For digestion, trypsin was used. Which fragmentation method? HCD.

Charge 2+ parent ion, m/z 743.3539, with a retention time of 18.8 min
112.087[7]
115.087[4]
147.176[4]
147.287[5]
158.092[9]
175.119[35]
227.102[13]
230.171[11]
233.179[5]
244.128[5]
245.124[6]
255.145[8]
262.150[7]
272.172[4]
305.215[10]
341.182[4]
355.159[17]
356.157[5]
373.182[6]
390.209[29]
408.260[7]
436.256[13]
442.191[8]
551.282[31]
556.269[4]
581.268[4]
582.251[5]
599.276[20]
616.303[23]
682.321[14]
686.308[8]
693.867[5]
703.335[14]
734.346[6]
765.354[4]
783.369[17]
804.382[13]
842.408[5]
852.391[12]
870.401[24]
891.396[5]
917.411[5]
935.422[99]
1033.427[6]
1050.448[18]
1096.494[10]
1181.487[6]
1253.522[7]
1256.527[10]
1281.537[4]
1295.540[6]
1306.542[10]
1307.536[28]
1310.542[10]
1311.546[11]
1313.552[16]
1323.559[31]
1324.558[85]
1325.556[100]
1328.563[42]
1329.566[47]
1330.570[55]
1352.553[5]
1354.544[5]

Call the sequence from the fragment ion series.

Since the precursor at m/z 743.3539 has charge 2+, its neutral mass is 1484.693 Da.

From a start of water plus a proton (19.018), the y ions read from the C-terminal end:
y1 175.119: +156.101 = R
y2 262.150: +87.031 = S
y3 390.209: +128.059 = Q
y5 616.303: +226.094 = perhaps E + P (order unknown)
y6 703.335: +87.032 = S
y7 804.382: +101.047 = T
y8 935.422: +131.040 = M
y9 1050.448: +115.026 = D
Difference between MH+ and the last y ion: 435.25 = M with the terminal +304.21

Start at 1.007 (a proton) and follow the b series from the N-terminus:
b1 436.256: +435.249 = M with the terminal +304.21
b2 551.282: +115.026 = D
b3 682.321: +131.039 = M
b4 783.369: +101.048 = T
b5 870.401: +87.032 = S
b7 1096.494: +226.093 = perhaps E + P (order unknown)
Between the last b ion and the whole peptide (MH+ - H2O): 371.20 = an open gap

So far the sequence reads [TMTpro]-MDMTS(226.093 Da)QSR, with masses in place of the unread parts.

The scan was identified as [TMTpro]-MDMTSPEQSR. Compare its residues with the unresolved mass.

- PE: calculated 226.095, observed 226.093
The whole peptide comes to 1484.692 Da, against 1484.693 measured.

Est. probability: 99%
Peak annotations: y1 (175.119), y2 (262.150), y3 (390.209), y5 (616.303), y6 (703.335), y7 (804.382), y8 (935.422), y9 (1050.448), b1 (436.256), b2 (551.282), b3 (682.321), b4 (783.369), b5 (870.401), b7 (1096.494), y1-NH3 (158.092), y2-NH3 (245.124), y3-NH3 (373.182), y5-NH3 (599.276), y6-NH3 (686.308), y8-H2O (917.411), y9-NH3 (1033.427), b4-H2O (765.354), b5-H2O (852.391), a1 (408.260), a5 (842.408), prec-H2O^2 (734.346), int. PE (227.102), int. PEQ (355.159), int. SPEQ (442.191), Imm-R-NH3 (112.087), tag ion (305.215)